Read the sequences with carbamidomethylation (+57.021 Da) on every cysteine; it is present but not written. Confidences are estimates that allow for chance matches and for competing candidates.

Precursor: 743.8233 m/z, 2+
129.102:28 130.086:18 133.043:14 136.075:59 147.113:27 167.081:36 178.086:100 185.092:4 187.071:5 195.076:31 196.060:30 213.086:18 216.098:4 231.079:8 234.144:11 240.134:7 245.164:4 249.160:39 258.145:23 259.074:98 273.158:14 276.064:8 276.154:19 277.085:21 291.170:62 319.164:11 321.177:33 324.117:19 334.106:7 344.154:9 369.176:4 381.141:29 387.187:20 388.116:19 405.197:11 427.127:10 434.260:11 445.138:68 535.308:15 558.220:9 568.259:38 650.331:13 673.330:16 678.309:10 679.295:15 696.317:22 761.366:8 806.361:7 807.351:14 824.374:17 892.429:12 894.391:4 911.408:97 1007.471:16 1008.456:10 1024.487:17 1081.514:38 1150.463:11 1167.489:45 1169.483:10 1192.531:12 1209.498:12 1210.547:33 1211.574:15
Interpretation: EM[Oxidation]EGLSQQYEEK
Confidence in the match: firm
PTMs: oxidation on M2; Precursor error: +1.8 ppm; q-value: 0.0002; Precursor neutral mass: 1485.632 Da; Residues the ladder does not order: none
Ions assigned:
| m/z | ion |
|---|---|
| 147.113 | y1 |
| 276.154 | y2 |
| 405.197 | y3 |
| 568.259 | y4 |
| 696.317 | y5 |
| 824.374 | y6 |
| 911.408 | y7 |
| 1024.487 | y8 |
| 1081.514 | y9 |
| 1210.547 | y10 |
| 679.295 | y11²⁺ |
| 277.085 | b2 |
| 129.102 | y1-H2O |
| 130.086 | y1-NH3 |
| 258.145 | y2-H2O |
| 387.187 | y3-H2O |
| 678.309 | y5-H2O |
| 806.361 | y6-H2O |
| 807.351 | y6-NH3 |
| 1007.471 | y8-NH3 |
| 1192.531 | y10-H2O |
| 213.086 | b2-CH4SO |
| 259.074 | b2-H2O |
| 388.116 | b3-H2O |
| 445.138 | b4-H2O |
| 558.220 | b5-H2O |
| 187.071 | EG internal |
| 216.098 | SQ internal |
| 334.106 | M[Oxidation]EG internal |
| 344.154 | SQQ internal |
| 136.075 | imm. Y |

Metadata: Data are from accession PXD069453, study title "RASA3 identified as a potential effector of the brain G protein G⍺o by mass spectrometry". The analysed material came from Mus musculus. Sample conditions: material: whole brain lysate immunoprecipitate; treatment: anti-Gαo IP, GDP; dose: 100 µM nucleotide; extract: gel plug in-gel tryptic digest. Proteins were cut into peptides with trypsin. These are HCD spectra acquired on Q Exactive Plus.